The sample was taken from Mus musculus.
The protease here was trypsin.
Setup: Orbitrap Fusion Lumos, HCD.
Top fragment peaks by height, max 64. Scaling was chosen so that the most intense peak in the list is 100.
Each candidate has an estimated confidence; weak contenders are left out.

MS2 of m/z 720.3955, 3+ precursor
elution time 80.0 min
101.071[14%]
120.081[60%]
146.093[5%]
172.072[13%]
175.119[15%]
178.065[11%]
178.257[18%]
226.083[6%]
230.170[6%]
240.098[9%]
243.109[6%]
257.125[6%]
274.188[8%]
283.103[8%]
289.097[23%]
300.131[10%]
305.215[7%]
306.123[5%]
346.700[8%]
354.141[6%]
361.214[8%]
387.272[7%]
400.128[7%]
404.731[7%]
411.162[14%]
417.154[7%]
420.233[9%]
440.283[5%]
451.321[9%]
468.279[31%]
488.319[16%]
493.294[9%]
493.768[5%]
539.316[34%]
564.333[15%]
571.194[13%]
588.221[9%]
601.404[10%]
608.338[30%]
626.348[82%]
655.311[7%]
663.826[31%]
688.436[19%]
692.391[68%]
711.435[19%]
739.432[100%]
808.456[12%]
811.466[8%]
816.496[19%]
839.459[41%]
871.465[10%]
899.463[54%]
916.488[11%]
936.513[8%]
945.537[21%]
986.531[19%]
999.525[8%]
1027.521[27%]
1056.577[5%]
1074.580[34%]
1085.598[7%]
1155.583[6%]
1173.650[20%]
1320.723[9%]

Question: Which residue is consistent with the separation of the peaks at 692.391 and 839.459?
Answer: The observed gap, 147.068, agrees with the residue mass of phenylalanine (F), 147.068.

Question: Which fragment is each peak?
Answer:
b4	692.391
immonium F	120.081
b5	839.459
y9	1074.580
y8	945.537
y10	1173.650
b6	986.531
y7	816.496
y6	688.436
y4	488.319
y1	175.119
b3	564.333
immonium Q	101.071
y5	601.404
y11	1320.723
b2	493.294
a5	811.466
y2	274.188
y3	387.272
b7	1085.598
cleaved tag	305.215
y9-H2O	1056.577

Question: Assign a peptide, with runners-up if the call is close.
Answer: [TMTpro]-TSAQFFVEEQSITIVR (prob. 99%)

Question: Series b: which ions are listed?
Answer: b2, b3, b4, b5, b6 and b7.

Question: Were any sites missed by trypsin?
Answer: It has none.

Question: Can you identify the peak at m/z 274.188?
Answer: The ion observed at m/z 274.188 is y2. It represents the last 2 residues (VR), charge 1+.

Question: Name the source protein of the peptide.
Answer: Obscurin (Obscn, A2AAJ9), residues 2800 to 2815.